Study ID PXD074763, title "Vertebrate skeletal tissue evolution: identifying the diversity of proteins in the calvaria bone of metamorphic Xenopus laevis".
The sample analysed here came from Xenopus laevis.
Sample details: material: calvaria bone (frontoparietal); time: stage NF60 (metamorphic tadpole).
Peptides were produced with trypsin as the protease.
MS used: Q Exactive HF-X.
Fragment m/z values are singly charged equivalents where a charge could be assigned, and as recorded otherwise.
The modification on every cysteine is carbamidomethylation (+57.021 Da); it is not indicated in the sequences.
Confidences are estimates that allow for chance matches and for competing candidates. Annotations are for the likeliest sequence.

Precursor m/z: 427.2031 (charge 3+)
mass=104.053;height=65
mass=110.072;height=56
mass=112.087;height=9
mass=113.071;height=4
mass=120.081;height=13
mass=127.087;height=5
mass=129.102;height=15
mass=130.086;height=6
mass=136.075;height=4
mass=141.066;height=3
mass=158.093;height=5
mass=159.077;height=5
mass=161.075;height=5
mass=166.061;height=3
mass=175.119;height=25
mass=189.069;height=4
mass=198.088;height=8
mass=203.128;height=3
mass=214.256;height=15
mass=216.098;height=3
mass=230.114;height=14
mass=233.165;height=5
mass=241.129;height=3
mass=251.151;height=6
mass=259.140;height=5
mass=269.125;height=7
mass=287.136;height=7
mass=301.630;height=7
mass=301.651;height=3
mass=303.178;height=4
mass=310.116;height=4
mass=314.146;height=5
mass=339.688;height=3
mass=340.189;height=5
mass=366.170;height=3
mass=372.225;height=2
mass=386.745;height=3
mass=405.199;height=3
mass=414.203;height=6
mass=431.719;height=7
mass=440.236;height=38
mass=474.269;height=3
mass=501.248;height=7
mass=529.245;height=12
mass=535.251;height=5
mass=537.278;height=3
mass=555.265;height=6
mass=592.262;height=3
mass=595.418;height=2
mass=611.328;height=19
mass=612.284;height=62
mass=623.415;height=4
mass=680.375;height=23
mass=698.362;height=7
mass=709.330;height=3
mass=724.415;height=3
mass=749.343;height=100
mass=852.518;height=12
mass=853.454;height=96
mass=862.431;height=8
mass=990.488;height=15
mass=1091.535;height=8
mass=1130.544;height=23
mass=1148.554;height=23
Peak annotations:
175.12 → y1 +R
303.18 → y2 +Q
440.24 → y3 +H
555.27 → y4 +D
612.28 → y5 +G
749.34 → y6 +H
862.43 → y7 +L
431.72 → y7^2
990.49 → y9 +GA
1091.54 → y10 +T
1148.55 → y11 +G
189.07 → b2 +MG
158.09 → y1-17
366.17 → y6-18^2
1130.54 → y11-18
161.08 → a2
141.07 → GT-18 internal
159.08 → GT internal
198.09 → GTG-18 internal
216.10 → GTG internal
230.11 → TGA internal
251.15 → LH internal
287.14 → GTGA internal
310.12 → HGD internal
104.05 → immonium M
110.07 → immonium H
112.09 → immonium R-17
Suggested sequence: MGTGALHGDHQR, almost certain, 99%
PTMs: none | Calculated mass: 1278.5888 Da | Bond coverage: 10 of 11 | Residues the ladder does not order: G4-A5